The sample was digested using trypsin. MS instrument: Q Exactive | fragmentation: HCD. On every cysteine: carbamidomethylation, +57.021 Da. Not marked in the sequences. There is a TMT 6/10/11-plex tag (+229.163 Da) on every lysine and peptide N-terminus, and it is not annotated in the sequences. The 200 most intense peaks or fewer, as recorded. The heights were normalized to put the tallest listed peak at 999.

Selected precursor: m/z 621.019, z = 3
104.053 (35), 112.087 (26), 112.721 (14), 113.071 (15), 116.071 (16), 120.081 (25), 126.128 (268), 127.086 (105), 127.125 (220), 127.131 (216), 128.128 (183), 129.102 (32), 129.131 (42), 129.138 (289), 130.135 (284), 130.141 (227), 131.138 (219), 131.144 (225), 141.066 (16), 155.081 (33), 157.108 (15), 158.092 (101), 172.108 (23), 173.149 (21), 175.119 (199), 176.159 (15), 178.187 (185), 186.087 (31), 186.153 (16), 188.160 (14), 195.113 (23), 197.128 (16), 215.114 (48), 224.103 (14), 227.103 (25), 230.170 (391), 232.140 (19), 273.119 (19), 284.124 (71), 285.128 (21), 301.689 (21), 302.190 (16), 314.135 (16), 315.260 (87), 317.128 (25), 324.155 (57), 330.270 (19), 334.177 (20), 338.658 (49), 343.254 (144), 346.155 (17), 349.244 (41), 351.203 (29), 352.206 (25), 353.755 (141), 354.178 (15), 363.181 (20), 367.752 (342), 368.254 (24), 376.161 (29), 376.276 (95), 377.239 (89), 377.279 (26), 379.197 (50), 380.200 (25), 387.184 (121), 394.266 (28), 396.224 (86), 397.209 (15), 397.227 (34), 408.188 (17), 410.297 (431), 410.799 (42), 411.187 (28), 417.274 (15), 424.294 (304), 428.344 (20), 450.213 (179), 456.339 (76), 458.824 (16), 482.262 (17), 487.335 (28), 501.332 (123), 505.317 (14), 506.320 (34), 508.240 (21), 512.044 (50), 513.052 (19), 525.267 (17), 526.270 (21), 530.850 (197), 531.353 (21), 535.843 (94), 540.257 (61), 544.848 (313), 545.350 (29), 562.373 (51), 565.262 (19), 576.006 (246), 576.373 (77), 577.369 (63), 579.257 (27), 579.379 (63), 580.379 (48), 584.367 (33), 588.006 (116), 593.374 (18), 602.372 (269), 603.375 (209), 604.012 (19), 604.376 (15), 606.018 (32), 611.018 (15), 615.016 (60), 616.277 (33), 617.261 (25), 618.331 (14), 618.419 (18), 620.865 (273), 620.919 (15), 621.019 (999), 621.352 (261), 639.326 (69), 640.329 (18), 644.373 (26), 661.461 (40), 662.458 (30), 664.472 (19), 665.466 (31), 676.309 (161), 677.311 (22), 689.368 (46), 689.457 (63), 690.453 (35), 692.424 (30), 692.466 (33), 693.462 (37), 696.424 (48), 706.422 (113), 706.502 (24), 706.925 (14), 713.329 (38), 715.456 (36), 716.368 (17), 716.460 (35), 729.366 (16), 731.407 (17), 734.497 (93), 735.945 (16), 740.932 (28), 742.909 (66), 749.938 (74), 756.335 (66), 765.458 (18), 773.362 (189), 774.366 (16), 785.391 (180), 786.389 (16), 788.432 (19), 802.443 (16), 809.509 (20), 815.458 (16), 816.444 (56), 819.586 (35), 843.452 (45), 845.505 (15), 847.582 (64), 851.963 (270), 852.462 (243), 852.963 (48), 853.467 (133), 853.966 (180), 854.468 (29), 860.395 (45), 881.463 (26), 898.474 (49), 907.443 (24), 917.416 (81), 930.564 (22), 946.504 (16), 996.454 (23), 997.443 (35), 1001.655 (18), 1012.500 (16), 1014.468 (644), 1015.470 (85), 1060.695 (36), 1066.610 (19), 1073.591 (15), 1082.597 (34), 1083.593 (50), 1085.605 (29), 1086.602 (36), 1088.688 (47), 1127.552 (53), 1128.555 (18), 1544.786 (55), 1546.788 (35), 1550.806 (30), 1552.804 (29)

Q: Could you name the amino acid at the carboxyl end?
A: R = arginine.

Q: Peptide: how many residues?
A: Residues: 13.

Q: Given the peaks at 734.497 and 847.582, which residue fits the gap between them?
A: A difference of 113.085 is observed; it matches leucine or isoleucine (L/I), residue mass 113.084.

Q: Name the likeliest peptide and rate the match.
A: FKIPGSPPESMGR (secure)

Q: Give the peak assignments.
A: 175.119 (y1), 232.140 (y2), 363.181 (y3), 450.213 (y4), 579.257 (y5), 676.309 (y6), 338.658 (y6++), 773.362 (y7), 387.184 (y7++), 860.395 (y8), 917.416 (y9), 1014.468 (y10), 1127.552 (y11), 742.909 (y12++), 377.239 (b1), 734.497 (b2), 367.752 (b2++), 847.582 (b3), 424.294 (b3++), 1001.655 (b5), 501.332 (b5++), 1088.688 (b6), 544.848 (b6++), 593.374 (b7++), 706.422 (b9++), 749.938 (b10++), 815.458 (b11++), 157.108 (y1-H2O), 158.092 (y1-NH3), 215.114 (y2-NH3), 346.155 (y3-NH3), 756.335 (y7-NH3), 996.454 (y10-H2O), 997.443 (y10-NH3), 535.843 (b6-H2O++), 584.367 (b7-H2O++), 740.932 (b10-H2O++), 349.244 (a1), 706.502 (a2), 819.586 (a3), 1060.695 (a6), 615.016 (p-H2O+++), 621.019 (p+++), 127.086 (internal-PG-CO), 155.081 (internal-PG), 195.113 (internal-PP), 227.103 (internal-PE), 314.135 (internal-PES), 324.155 (internal-PPE), 411.187 (internal-SPPE), 565.262 (internal-PGSPPE), 104.053 (immonium M), 112.087 (immonium R-NH3), 120.081 (immonium F), 230.170 (cleaved tag), 126.128 (reporter ion), 127.125 (reporter ion), 127.131 (reporter ion), 128.128 (reporter ion), 129.131 (reporter ion), 129.138 (reporter ion), 130.135 (reporter ion), 130.141 (reporter ion), 131.138 (reporter ion), 131.144 (reporter ion), 368.254 (b2++ iso1), 545.350 (b6++ iso1), 621.352 (p+++ iso1), 677.311 (y6 iso1), 706.925 (b9++ iso1), 774.366 (y7 iso1), 1015.470 (y10 iso1), 1128.555 (y11 iso1)

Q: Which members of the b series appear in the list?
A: b1, b2, b3, b5, b6, b7, b9, b10 and b11.